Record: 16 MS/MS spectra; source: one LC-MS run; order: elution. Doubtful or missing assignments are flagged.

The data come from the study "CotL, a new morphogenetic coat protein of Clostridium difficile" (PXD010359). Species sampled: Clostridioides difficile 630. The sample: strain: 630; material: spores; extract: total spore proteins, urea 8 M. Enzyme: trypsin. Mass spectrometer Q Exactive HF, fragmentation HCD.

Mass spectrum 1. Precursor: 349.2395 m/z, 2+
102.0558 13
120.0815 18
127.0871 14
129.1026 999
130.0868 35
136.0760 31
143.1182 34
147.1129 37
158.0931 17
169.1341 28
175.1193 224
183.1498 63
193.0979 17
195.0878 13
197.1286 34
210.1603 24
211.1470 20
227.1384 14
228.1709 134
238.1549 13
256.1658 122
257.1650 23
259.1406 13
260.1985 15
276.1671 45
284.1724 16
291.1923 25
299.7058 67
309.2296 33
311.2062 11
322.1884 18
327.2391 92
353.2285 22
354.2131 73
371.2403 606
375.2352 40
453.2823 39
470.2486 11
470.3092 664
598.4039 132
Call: no confident match
Neutral mass: 696.464 Da

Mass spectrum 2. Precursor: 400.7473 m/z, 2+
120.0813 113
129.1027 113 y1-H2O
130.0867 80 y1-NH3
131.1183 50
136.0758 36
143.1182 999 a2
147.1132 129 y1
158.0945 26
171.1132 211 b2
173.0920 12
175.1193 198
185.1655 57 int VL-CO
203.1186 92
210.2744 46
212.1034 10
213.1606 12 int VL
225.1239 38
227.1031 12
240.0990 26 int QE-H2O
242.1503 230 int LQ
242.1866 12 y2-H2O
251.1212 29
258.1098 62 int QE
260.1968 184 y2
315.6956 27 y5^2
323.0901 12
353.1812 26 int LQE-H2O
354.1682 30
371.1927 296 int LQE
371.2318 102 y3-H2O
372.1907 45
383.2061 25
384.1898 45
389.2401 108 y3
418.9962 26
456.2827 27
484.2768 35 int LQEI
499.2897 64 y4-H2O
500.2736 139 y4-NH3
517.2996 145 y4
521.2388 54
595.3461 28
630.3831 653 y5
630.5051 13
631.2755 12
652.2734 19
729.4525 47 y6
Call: AVLQEIK
Probability: 0.95
Explained intensity: 79%
Bonds covered: 6 of 6
Neutral mass: 799.480 Da
Order not fixed by the main ion series: none

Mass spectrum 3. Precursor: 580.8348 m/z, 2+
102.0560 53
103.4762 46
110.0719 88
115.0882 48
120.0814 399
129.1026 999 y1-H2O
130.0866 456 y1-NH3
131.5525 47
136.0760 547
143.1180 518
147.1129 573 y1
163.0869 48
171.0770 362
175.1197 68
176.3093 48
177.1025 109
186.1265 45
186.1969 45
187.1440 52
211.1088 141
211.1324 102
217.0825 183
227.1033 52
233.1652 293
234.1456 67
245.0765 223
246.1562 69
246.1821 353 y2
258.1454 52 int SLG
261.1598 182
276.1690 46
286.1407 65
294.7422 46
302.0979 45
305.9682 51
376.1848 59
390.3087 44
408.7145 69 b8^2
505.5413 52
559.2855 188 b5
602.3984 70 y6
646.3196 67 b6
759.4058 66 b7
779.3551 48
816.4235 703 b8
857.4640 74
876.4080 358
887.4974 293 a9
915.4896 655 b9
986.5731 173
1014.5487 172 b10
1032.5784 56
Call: RSVTDSLGVVK
Probability: 0.90
Explained intensity: 49%
Bonds covered: 6 of 10
Neutral mass: 1159.655 Da
Order not fixed by the main ion series: R1-D5

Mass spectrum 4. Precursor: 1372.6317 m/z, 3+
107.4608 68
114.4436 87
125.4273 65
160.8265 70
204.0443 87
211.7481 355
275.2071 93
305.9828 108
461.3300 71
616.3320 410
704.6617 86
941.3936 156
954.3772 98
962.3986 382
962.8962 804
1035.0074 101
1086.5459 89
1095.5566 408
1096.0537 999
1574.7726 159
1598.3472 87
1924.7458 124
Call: none found
Neutral mass: 4114.873 Da

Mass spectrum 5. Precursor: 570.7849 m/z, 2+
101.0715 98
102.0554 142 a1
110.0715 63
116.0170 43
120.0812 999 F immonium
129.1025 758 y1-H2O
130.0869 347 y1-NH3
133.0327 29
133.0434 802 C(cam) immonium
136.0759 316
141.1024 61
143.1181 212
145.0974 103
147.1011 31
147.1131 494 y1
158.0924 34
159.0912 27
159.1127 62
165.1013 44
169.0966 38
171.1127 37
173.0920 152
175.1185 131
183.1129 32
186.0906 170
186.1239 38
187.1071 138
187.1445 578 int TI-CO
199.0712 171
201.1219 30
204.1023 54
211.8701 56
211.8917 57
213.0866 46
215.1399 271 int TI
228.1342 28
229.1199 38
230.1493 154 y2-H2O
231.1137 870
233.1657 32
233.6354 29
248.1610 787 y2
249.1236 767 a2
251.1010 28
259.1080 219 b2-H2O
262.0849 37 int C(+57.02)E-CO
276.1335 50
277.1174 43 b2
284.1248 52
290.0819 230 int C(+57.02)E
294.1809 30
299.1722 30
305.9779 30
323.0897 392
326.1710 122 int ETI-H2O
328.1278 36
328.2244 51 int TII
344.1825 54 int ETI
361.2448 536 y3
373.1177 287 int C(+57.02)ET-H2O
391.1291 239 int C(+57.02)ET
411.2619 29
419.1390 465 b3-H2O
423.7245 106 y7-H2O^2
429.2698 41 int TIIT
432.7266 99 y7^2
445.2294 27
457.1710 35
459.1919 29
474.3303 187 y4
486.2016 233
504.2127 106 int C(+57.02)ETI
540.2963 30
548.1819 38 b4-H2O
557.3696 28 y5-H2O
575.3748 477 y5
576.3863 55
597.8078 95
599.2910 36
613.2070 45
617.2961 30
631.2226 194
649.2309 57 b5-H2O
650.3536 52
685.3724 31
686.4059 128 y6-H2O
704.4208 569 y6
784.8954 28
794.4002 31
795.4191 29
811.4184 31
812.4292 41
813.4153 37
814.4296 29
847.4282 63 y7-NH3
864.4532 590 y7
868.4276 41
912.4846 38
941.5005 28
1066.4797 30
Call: EFC(+57.02)ETIITK
Probability: 0.99
Explained intensity: 68%
Bonds covered: 7 of 8
Neutral mass: 1139.555 Da
Order not fixed by the main ion series: E1-F2

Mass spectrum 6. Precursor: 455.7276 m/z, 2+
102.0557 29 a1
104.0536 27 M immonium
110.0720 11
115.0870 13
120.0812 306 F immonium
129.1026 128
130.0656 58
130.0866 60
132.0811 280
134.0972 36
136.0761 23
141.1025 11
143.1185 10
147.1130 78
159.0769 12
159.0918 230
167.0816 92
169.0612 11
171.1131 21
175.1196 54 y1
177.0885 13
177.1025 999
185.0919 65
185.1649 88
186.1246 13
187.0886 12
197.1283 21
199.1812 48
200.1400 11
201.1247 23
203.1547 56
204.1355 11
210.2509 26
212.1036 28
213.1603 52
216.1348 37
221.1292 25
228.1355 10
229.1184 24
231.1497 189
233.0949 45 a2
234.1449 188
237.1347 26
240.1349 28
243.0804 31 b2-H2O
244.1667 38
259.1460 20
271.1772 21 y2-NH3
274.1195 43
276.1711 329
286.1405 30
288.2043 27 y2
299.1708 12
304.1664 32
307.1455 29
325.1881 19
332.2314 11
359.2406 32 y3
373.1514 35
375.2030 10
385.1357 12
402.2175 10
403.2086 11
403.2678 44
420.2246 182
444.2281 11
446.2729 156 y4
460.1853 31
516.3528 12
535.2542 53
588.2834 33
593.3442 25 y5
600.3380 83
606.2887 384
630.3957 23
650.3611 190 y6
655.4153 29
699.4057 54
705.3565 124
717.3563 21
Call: EMGFSALR
Probability: 0.95
Explained intensity: 16%
Bonds covered: 6 of 7
Neutral mass: 909.441 Da
Order not fixed by the main ion series: E1-M2

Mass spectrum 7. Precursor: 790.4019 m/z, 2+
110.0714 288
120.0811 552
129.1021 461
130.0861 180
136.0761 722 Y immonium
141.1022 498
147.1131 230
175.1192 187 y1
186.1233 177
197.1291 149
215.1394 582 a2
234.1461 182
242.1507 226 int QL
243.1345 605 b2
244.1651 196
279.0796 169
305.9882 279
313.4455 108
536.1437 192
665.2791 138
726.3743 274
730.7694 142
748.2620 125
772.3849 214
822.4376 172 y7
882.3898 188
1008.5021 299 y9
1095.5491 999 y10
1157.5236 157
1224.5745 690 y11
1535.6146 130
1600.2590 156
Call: ELIESGESGYVQLR
Probability: 0.90
Explained intensity: 46%
Bonds covered: 6 of 13
Neutral mass: 1578.789 Da
Order not fixed by the main ion series: E1-L2, G6-E7, S8-L13

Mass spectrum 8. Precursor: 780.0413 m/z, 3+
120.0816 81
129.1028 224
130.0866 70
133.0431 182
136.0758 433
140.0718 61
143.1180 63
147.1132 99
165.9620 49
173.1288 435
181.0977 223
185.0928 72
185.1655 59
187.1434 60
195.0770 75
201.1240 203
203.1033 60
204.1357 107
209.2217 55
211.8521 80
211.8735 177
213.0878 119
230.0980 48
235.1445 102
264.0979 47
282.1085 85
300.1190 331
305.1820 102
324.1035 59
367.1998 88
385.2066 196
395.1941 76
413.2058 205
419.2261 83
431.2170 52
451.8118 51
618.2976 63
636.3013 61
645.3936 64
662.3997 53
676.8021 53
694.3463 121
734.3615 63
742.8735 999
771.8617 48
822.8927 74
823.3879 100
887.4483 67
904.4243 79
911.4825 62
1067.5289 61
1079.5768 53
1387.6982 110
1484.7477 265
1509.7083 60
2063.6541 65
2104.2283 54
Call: no peptide assigned
Neutral mass: 2337.102 Da

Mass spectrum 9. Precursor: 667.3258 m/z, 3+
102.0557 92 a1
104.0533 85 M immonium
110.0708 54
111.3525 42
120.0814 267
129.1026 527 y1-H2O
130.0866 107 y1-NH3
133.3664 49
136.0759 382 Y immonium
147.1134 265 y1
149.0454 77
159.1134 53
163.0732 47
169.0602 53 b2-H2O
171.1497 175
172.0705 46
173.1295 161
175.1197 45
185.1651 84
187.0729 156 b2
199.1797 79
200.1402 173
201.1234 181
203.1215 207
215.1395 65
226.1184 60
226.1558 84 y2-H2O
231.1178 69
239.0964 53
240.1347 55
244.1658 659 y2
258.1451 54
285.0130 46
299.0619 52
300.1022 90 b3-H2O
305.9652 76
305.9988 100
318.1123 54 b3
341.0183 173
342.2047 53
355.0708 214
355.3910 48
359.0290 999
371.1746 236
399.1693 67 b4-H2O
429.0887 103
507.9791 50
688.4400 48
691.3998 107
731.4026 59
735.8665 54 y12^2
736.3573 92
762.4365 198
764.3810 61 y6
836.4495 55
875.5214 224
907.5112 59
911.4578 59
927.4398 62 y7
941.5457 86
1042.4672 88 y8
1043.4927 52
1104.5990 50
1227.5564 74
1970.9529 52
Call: EGMVLSVNKDYYEEVPK
Probability: 0.98
Explained intensity: 35%
Bonds covered: 8 of 16
Neutral mass: 1998.956 Da
Order not fixed by the main ion series: E1-G2, V4-L5, S6-K9, Y12-V15

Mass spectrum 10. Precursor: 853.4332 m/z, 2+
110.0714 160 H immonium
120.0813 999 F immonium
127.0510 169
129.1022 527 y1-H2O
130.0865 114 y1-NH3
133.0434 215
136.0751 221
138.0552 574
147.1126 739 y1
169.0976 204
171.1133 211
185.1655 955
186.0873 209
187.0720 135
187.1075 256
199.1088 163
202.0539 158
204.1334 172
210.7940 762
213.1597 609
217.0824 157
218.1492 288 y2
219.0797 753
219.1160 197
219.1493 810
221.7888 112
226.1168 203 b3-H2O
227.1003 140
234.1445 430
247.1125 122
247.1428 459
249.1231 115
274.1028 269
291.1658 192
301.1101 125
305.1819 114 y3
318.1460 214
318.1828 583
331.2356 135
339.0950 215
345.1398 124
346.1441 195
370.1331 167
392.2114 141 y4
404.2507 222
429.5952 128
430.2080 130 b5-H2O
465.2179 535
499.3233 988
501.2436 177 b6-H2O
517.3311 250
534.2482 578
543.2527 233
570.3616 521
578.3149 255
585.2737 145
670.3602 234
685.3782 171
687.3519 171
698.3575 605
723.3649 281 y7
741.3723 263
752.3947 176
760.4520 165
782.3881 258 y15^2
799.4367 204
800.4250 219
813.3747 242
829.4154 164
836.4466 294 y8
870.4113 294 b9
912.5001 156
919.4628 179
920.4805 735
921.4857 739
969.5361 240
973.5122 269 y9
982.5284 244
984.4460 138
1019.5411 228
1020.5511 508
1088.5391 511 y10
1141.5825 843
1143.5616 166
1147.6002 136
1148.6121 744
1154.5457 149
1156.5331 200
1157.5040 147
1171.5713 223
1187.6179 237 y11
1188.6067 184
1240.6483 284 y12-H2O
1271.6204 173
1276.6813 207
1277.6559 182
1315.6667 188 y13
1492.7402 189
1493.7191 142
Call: AATFGAVDHLSLMSSAK
Probability: 0.99
Explained intensity: 21%
Bonds covered: 11 of 16
Neutral mass: 1704.852 Da
Order not fixed by the main ion series: T3-F4, G5-A6, S11-M13
Probably mixed in: FVAM(+15.99)VGDGINDAPALAK, 2+, precursor 852.93. Ions: 247.1428 is b2, 318.1828 is b3, 331.2356 is y3, 465.2179 is b4, 499.3233 is y5, 570.3616 is y6, 969.5361 is y10, 1141.5825 is y12

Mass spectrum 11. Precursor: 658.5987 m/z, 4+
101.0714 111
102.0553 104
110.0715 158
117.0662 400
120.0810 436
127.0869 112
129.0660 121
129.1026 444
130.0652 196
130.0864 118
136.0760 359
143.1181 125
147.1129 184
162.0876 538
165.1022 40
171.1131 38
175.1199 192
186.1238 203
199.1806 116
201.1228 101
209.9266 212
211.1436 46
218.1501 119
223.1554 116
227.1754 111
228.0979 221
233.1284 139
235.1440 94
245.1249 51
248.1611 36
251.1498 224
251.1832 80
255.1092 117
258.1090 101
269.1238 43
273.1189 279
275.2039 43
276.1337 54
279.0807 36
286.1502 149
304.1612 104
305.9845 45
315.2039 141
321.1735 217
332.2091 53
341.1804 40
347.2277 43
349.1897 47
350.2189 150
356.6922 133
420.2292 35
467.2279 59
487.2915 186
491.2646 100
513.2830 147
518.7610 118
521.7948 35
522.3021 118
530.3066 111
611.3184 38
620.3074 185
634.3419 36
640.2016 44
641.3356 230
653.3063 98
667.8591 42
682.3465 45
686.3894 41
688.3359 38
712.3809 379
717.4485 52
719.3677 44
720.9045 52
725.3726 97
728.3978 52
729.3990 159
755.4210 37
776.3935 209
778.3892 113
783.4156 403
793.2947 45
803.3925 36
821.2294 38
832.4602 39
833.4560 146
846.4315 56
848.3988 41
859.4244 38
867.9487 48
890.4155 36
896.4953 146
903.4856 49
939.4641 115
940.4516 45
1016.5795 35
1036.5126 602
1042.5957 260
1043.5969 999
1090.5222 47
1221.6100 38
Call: none found
Neutral mass: 2630.366 Da

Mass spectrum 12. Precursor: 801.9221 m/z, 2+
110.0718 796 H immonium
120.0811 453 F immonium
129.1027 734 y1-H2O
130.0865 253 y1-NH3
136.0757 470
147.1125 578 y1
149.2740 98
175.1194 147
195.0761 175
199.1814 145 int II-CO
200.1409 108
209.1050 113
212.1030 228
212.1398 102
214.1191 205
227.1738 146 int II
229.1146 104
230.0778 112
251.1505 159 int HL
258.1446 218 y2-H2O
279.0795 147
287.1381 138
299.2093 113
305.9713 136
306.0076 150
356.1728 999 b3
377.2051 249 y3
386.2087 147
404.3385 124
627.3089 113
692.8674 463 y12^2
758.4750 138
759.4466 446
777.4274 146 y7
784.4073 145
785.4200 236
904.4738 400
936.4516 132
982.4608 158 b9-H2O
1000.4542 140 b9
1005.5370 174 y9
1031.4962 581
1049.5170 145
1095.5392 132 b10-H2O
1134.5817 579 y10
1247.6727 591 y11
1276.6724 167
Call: FAHLEDISSIITEK
Probability: 0.99
Explained intensity: 57%
Bonds covered: 8 of 13
Neutral mass: 1601.830 Da
Order not fixed by the main ion series: F1-A2, D6-I7, T12-E13

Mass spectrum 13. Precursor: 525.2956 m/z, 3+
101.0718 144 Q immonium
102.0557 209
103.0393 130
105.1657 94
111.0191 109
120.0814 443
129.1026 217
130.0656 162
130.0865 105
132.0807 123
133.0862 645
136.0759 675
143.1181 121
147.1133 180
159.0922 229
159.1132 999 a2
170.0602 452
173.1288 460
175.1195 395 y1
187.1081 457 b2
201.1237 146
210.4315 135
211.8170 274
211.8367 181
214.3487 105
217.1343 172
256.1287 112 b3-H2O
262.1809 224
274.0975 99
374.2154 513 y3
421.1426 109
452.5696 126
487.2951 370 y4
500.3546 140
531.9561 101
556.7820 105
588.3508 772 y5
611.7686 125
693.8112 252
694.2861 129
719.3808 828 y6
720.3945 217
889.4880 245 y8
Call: SVSIVAQGIMTLAQR
Probability: 0.98
Explained intensity: 41%
Bonds covered: 7 of 14
Neutral mass: 1572.865 Da
Order not fixed by the main ion series: S1-V2, S3-Q7, G8-I9, A13-Q14

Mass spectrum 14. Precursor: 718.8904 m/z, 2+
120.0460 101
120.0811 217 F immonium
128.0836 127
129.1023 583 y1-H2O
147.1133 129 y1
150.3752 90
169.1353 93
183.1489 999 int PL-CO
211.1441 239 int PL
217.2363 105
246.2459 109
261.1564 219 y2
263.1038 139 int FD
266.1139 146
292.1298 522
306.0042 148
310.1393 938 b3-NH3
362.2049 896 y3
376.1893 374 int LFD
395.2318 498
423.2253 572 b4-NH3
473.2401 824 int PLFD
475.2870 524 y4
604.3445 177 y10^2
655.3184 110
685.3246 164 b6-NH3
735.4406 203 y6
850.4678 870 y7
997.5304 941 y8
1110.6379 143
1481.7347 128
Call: QTPLFDFIITNK
Probability: 0.99
Explained intensity: 80%
Bonds covered: 8 of 11
Neutral mass: 1435.766 Da
Order not fixed by the main ion series: Q1-T2, P3-L4, F7-I8

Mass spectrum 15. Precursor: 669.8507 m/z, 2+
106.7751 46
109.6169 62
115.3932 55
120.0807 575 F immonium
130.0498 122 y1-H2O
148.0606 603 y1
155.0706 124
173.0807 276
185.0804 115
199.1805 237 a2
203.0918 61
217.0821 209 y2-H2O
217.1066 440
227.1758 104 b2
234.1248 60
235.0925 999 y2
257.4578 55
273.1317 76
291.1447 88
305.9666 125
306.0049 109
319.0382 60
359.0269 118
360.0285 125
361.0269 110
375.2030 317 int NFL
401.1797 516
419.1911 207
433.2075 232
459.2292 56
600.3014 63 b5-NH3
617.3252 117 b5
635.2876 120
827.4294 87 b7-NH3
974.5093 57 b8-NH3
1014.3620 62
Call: ILENFLNFLSE
Probability: 0.85
Explained intensity: 51%
Bonds covered: 4 of 10
Neutral mass: 1337.687 Da
Order not fixed by the main ion series: E3-F5, L6-L9

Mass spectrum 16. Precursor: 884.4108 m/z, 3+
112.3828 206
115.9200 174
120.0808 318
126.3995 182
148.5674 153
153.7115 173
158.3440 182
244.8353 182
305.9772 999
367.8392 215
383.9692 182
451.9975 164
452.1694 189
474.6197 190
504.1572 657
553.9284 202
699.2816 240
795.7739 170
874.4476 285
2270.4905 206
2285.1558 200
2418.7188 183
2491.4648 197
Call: unidentified
Neutral mass: 2650.211 Da